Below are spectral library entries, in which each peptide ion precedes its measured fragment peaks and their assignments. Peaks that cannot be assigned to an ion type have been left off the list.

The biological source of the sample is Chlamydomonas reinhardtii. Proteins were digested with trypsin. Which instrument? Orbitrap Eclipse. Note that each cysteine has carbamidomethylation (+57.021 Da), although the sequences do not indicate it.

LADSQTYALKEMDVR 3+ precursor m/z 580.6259
157.134   51 = a2
175.119   6 = y1
185.128   36 = b2
187.071   3 = int. AD
216.098   3 = int. SQ
230.114   3 = int. QT
265.118   2 = int. TY
274.188   82 = y2
300.155   7 = b3
432.173   4 = int. DSQT
504.211   3 = int. KEMD
520.254   5 = y4
562.793   6 = y9 2+
574.622   6 = parent-H2O 3+
613.316   4 = y10 2+
613.818   6 = y10 2+ M+1
649.297   13 = y5
668.340   3 = y11-H2O 2+
668.835   4 = y11-NH3 2+
677.344   5 = y11 2+
712.353   2 = y12-NH3 2+
720.861   27 = y12 2+
769.369   6 = y13-H2O 2+
777.392   15 = y6
778.374   100 = y13 2+
804.888   3 = y14-H2O 2+
805.385   4 = y14-NH3 2+
813.891   46 = y14 2+
814.393   55 = y14 2+ M+1
890.476   11 = y7
961.511   17 = y8
1124.574   12 = y9
1225.621   5 = y10
1226.624   5 = y10 M+1
Est. probability: 99%

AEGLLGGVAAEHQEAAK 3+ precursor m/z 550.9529
171.113   7 = int. GL
173.092   47 = a2
201.087   48 = b2
214.119   8 = int. GGV
218.150   5 = y2
228.134   5 = int. LGG
258.108   32 = b3
285.156   6 = int. GGVA
289.187   5 = y3
300.156   4 = int. EGL
343.197   22 = a4
353.182   4 = b4-H2O
371.193   19 = b4
418.229   5 = y4
477.736   19 = y9 2+
527.271   6 = y10 2+
544.948   14 = parent-H2O 3+
546.288   5 = y5
555.781   9 = y11 2+
584.292   98 = y12 2+
632.324   7 = y13-NH3 2+
640.833   78 = y13 2+
683.347   12 = y6
725.886   100 = y15 2+
812.389   13 = y7
883.426   18 = y8
954.464   33 = y9
1110.553   7 = y11
1167.574   14 = y12
Est. probability: 99%

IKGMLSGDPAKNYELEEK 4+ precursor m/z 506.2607
242.187   7 = b2
258.145   7 = y2-H2O
260.088   9 = int. SGD
276.156   22 = y2
297.192   5 = int. PAK
373.172   7 = int. LSGD
387.187   6 = y3-H2O
401.710   15 = b8 2+
407.544   28 = y10 3+
430.248   8 = b4
501.757   5 = parent-H2O 4+
518.282   29 = y4
543.332   15 = b5
562.285   9 = y9 2+
602.300   6 = y10-NH3 2+
606.825   7 = b12 2+
610.812   100 = y10 2+
647.324   10 = y5
668.325   13 = y11 2+
696.836   26 = y12 2+
740.352   15 = y13 2+
802.412   14 = b8
924.431   14 = y7
Est. probability: 99%